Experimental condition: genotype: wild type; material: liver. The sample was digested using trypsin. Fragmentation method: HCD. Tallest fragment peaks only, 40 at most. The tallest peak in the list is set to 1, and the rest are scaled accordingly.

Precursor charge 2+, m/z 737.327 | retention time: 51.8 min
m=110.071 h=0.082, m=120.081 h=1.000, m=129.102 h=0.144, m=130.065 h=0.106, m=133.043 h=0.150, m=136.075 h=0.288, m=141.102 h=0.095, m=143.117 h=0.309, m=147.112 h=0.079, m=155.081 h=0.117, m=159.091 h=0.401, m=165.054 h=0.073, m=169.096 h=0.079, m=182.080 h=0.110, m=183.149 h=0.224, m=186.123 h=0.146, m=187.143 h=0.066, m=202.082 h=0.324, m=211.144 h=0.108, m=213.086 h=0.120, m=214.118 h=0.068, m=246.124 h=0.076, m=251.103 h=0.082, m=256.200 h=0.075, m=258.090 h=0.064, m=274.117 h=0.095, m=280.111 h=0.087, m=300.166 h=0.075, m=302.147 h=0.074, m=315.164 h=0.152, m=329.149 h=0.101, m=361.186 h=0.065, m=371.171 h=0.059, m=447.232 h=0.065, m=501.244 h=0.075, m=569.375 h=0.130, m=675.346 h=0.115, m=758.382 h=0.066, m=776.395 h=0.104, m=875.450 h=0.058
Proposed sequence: SNIWVAGDAAC(cam)FY - moderate
Neutral mass: 1472.639 Da
Annotation: 182.080 is y1 | 329.149 is y2 | 202.082 is b2 | 315.164 is b3 | 501.244 is b4 | 120.081 is imm. F | 133.043 is imm. C(cam) | 136.075 is imm. Y | 159.091 is imm. W